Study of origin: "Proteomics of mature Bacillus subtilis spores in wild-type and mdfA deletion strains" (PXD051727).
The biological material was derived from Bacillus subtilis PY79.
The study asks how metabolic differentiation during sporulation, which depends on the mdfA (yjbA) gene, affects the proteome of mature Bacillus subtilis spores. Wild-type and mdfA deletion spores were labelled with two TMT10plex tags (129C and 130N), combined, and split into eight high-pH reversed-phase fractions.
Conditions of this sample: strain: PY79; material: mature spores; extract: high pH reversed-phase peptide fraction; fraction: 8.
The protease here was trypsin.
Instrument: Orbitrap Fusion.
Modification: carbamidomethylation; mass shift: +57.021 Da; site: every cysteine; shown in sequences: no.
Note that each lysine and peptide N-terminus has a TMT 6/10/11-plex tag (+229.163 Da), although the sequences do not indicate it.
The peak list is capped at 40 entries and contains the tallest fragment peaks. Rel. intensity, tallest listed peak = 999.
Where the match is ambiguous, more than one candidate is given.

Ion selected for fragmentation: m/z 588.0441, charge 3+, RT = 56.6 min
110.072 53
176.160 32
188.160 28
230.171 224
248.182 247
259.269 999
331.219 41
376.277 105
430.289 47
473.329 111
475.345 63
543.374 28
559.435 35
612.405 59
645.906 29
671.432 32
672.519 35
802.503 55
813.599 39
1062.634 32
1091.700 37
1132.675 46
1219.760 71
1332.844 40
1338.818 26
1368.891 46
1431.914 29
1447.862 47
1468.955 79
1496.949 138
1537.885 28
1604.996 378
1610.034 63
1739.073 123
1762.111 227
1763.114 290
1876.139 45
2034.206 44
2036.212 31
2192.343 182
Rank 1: TVLGAFGGKPK [highly likely, 90%]
Calculated monoisotopic mass: 1761.1121 Da; Intensity explained: 18%; Precursor neutral mass: 1761.110 Da; Residues the ladder does not order: G4-A5, F6-K9
Peak identities: y1 at 376.28, y2 at 473.33, y6 at 1091.70, y8 at 1219.76, y9 at 1332.84, y10 at 1431.91, b1 at 331.22, b2 at 430.29, b3 at 543.37, b5 at 671.43, tag ion at 230.17